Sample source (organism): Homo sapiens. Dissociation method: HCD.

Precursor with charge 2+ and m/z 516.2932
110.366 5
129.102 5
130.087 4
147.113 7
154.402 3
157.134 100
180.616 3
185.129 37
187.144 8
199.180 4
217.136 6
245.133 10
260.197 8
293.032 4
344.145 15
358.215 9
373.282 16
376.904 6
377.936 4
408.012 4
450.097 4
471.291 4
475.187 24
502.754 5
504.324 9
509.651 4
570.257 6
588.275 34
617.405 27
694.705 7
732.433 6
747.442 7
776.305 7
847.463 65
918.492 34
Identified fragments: 147.113 (y1 +K), 260.197 (y2 +I), 373.282 (y3 +L), 504.324 (y4 +M), 617.405 (y5 +L), 732.433 (y6 +D), 847.463 (y7 +N[+0.9840]), 918.492 (y8 +A), 185.129 (b2 +LA), 129.102 (y1-18), 130.087 (y1-17), 157.134 (a2), 217.136 (internal LM-28), 245.133 (internal LM), 344.145 (internal N[+0.9840]DL), 358.215 (internal LML), 475.187 (internal N[+0.9840]DLM)
Peptide: LAN[+0.9840]DLMLIK
How sure: 99%
PTMs: deamidation on N3; Chemical formula: C46H82N10O14S; Precursor error: -1.4 ppm; Matched intensity: 76%; Source protein: Kallikrein-4 (KLK4, Q9Y5K2); Protein positions: 113-121; Protein's organism: Homo sapiens; Measured neutral mass: 1030.572 Da; Order not fixed by the main ion series: none